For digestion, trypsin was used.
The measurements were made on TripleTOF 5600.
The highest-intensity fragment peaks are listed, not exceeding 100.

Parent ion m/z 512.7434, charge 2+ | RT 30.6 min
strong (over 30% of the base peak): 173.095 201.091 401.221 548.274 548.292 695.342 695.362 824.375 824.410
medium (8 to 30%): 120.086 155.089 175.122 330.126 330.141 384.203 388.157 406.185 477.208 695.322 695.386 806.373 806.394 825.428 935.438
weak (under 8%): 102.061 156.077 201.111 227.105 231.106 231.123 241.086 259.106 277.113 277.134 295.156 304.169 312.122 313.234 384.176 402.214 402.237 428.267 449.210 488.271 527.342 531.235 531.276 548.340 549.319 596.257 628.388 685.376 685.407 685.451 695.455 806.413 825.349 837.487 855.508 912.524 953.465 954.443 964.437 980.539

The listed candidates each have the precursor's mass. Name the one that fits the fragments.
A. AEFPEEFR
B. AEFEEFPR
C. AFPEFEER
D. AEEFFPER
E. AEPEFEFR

Option D.

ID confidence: 99%
Peak labels:
173.095 a2
175.122 y1
201.091 b2
227.105 int(PE)
304.169 y2
312.122 b3-H2O
330.126 b3
384.203 y3-NH3
401.221 y3
449.210 a4
477.208 b4
531.276 y4-NH3
548.274 y4
695.342 y5
806.394 y6-H2O
824.410 y6
935.438 y7-H2O
953.465 y7